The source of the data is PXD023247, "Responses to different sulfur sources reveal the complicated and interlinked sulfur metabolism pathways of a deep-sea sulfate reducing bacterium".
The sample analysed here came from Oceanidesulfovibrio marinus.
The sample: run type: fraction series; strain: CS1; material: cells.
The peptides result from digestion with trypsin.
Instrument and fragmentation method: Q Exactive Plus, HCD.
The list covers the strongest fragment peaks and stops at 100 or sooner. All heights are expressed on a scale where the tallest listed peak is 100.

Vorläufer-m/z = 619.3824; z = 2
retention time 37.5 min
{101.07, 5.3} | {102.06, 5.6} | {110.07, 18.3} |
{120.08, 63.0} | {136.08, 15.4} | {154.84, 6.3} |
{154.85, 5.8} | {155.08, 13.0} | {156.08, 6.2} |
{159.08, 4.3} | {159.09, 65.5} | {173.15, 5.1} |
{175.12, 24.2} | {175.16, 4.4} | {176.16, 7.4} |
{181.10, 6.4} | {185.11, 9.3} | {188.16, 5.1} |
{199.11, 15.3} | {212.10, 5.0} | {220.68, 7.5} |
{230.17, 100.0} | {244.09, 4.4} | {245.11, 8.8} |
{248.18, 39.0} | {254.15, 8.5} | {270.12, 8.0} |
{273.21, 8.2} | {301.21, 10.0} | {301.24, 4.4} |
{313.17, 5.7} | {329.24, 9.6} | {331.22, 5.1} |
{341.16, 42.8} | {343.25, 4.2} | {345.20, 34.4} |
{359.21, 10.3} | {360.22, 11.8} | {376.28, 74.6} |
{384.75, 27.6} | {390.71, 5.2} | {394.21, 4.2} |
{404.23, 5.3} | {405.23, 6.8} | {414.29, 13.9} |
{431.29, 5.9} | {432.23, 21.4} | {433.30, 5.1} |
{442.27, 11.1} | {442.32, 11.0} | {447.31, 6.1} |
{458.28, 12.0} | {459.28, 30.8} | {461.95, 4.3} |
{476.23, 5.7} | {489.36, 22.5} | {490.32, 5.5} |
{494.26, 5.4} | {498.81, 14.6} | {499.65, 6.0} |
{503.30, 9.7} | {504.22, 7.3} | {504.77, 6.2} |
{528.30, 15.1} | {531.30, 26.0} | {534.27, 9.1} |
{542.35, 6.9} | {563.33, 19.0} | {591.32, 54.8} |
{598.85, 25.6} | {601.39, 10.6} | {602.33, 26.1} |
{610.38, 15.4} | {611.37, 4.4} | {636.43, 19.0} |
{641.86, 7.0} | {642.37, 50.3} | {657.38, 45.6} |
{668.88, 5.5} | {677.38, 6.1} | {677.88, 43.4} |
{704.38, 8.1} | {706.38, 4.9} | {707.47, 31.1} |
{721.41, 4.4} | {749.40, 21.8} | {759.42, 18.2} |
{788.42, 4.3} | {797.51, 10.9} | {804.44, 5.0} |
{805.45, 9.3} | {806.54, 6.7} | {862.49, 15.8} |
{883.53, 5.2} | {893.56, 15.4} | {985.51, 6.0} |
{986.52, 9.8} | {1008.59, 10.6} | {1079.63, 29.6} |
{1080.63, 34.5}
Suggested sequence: [TMT6plex]-DSVAFLK[TMT6plex] [99%]
Elemental formula: C52[13C]8H98N10[15N]2O15
Monoisotopic mass: 1236.7484 Da
Precursor error: +1.5 ppm
Matched intensity: 32%
Bond coverage: 6 of 6
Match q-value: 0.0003
Measured neutral mass: 1236.750 Da
Residues whose order the peaks leave open: none
Peaks accounted for: 230.17 is whole tag, 376.28 is y1, 120.08 is immonium F, 345.20 is b1, 707.47 is y4, 602.33 is b4, 531.30 is b3, 489.36 is y2, 749.40 is b5, 432.23 is b2, 636.43 is y3, 862.49 is b6, 610.38 is parent-H2O++, 893.56 is y6, 503.30 is a3, 806.54 is y5, 404.23 is a2, 721.41 is a5